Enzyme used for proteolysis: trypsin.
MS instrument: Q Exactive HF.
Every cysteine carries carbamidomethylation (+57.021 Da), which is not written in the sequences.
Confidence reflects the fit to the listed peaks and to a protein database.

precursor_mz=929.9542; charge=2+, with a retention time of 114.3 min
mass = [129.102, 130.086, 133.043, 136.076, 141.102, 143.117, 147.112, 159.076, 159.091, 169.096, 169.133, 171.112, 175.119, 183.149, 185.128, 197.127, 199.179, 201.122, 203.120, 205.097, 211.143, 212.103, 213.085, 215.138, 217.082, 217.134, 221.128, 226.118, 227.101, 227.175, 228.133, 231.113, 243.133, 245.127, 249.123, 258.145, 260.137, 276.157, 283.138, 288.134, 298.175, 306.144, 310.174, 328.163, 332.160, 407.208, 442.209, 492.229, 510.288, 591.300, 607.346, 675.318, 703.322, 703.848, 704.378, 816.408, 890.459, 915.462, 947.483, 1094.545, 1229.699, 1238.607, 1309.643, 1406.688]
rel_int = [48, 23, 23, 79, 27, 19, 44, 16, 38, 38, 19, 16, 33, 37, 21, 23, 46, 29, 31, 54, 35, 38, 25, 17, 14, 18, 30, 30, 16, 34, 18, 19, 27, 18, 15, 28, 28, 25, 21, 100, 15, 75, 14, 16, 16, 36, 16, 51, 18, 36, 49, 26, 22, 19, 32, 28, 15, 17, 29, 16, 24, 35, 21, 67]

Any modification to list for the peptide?
No reportable modification.

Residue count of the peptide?
Length: 17 residues.

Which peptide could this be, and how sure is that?
FGTFPAGSFGWIVSEEK
Match probability: 99%

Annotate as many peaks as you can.
  147.11 y1
  276.16 y2
  492.23 y4
  591.30 y5
  704.38 y6
  890.46 y7
  947.48 y8
  1094.55 y9
  1238.61 y11
  1309.64 y12
  1406.69 y13
  703.85 y13++
  205.10 b2
  306.14 b3
  129.10 y1-H2O
  130.09 y1-NH3
  258.15 y2-H2O
  288.13 b3-H2O
  226.12 int. PAG
  159.09 immonium W

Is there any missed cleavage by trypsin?
Missed sites: 0.

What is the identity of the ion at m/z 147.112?
Ion y1 is the peak at m/z 147.112: the last residue (K), charge 1+.

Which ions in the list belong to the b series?
b2 and b3.

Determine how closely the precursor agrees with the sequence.
The theoretical m/z is 929.9542, which gives an error of +0.1 ppm.